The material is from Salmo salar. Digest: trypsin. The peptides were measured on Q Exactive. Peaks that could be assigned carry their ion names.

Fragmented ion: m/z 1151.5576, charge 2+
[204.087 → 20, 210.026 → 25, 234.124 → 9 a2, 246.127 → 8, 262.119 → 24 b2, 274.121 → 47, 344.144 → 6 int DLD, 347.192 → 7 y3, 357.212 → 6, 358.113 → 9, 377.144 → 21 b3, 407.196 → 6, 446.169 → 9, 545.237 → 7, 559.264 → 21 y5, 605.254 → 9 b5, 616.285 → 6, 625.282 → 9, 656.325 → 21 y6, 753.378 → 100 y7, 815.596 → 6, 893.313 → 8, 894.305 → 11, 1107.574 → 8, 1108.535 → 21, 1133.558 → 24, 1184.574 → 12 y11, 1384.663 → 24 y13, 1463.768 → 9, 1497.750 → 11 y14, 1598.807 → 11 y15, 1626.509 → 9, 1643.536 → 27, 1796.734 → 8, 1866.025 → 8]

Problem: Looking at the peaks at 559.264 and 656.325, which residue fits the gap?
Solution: Gap 97.061: proline (P), residue mass 97.053.

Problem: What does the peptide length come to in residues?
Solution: Number of residues: 21.

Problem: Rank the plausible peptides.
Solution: NFDLDVTIAESSEKPPPDAEK (confidence 99%)

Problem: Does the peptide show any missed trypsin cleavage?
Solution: Count: 0.

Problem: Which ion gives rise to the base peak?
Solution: For m/z 753.378, the assignment is y7: the last 7 residues (PPPDAEK), charge 1+.

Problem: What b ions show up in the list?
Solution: b2, b3 and b5.

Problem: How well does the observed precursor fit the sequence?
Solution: Calculated m/z 1151.5579 implies an error of -0.3 ppm.